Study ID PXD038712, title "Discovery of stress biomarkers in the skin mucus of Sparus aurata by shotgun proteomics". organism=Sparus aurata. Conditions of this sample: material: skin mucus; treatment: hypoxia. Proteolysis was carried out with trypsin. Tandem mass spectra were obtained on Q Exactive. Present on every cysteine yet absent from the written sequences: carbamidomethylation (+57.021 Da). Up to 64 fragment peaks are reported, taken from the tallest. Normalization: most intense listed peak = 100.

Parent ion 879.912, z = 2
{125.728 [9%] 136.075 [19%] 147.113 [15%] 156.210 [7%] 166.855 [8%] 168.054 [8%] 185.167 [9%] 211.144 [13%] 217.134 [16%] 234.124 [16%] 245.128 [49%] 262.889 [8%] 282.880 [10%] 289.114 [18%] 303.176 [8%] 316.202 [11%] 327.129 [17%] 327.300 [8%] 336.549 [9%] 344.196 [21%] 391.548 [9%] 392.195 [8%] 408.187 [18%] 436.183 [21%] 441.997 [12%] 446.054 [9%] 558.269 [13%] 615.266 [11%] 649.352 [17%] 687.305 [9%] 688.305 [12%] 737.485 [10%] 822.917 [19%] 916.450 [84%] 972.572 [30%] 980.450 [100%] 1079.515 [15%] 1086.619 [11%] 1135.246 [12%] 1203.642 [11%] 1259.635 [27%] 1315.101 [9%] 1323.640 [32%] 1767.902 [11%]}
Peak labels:
y1 +K 147.113
y8 980.450
y9 +V 1079.515
y11 +PF 1323.640
b3 +SSN 289.114
b4 +F 436.183
y8-CH4SO 916.450
y11-CH4SO 1259.635
a4 408.187
int(PFV) 344.196
int(FPF) 392.195
int(PGQQF) 558.269
int(PGQQFE) 687.305
Ranked matches:
  SSNFPFVPGQQFEM(+15.99)K, 0.90
Modified residues: oxidation on M14
Molecular formula: C80H115N19O24S
Intensity explained: 48%
Measured neutral mass: 1757.809 Da
Order not shown by the fragments: S1-N3, P5-F6, P8-M14